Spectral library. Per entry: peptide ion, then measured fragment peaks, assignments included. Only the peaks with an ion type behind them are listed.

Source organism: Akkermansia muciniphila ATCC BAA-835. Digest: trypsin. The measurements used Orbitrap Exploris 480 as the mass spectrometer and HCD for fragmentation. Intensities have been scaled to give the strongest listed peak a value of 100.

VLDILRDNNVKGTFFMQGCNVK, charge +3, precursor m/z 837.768
120.081;14 "immonium F" / 129.102;100 "y1-H2O"
130.086;13 "y1-NH3" / 147.113;26 "y1"
185.165;49 "a2" / 186.088;6 "QG internal"
213.160;22 "b2" / 246.181;9 "y2"
328.188;22 "b3" / 360.225;8 "y3"
441.269;6 "b4" / 463.233;6 "y4"
520.255;24 "y5" / 527.289;17 "b9^2+"
631.287;8 "y6-NH3" / 648.313;16 "y6"
660.378;8 "b12-H2O^2+" / 669.382;19 "b12^2+"
680.331;24 "y12^2+" / 710.901;6 "b13-H2O^2+"
719.905;12 "b13^2+" / 728.707;10 "y19^3+"
793.440;6 "b14^2+" / 804.747;6 "y21^3+"
825.481;18 "b7" / 843.912;6 "y15^2+"
866.977;7 "b15^2+" / 926.424;39 "y8"
932.490;7 "b16^2+" / 939.530;13 "b8"
996.523;7 "b17^2+" / 1025.568;7 "a9"
1053.569;56 "b9" / 1073.491;28 "y9"
1076.548;6 "b19^2+" / 1092.564;6 "y19^2+"
1124.642;33 "a10" / 1133.566;20 "b20^2+"
1150.075;26 "y20^2+" / 1152.638;74 "b10"
1174.547;20 "y10" / 1206.607;7 "y21^2+"
1213.557;9 "y11-H2O" / 1231.561;75 "y11"
1280.733;11 "b11" / 1359.655;23 "y12"
Conf.: secure